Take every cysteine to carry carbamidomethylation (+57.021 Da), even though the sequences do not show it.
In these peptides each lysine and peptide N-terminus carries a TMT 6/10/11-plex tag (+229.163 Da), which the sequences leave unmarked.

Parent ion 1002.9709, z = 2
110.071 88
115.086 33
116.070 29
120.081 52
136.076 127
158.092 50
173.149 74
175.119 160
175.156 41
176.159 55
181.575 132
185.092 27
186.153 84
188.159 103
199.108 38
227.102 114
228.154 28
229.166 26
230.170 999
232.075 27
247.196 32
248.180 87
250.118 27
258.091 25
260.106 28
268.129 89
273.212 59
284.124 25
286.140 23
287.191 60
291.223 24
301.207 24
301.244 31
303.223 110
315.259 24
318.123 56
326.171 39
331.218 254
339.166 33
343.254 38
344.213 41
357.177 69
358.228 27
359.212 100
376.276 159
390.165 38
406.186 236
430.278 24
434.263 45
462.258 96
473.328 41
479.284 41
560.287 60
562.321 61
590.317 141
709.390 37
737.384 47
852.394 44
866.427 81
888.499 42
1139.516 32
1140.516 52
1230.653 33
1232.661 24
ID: TMQFEPSTAVYDACR
Reliability: confident, 99%
Mods: only the fixed ones
Formula: C83[13C]4H134N21[15N]O28S2
Monoisotopic mass: 2003.9284 Da
Explained intensity: 56%
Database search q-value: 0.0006
Protein: Talin-2 (Tln2, Q71LX4)
Protein positions: 18-32
Protein's organism: Mus musculus
Precursor neutral mass: 2003.927 Da
Residues whose order the peaks leave open: P6-D12, A13-C14
Labelled peaks:
120.081 imm. F
136.076 imm. Y
158.092 y1-NH3+
175.119 y1+
230.170 cleaved tag
268.129 PST-H2O internal
286.140 PST internal
303.223 a1+
318.123 y2-NH3+
331.218 b1+
357.177 PSTA internal
406.186 y3+
434.263 a2+
462.258 b2+
562.321 a3+
590.317 b3+
709.390 a4+
737.384 b4+
866.427 b5+
1139.516 y10+

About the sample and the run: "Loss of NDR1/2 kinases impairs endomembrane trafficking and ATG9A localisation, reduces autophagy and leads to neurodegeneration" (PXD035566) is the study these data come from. The sample analysed here came from Mus musculus. Experimental condition: strain: C57BL/6J background; material: hippocampus; time: postnatal day 20; extract: total proteome (phospho-enrichment flow-through), high-pH reversed-phase fraction; tmt mix: 5 control and 5 Ndr1/2 double knockout hippocampi; fraction: high-pH fraction 4. Digestion enzyme: trypsin. Fragmentation was carried out by HCD, with Orbitrap Eclipse as the instrument.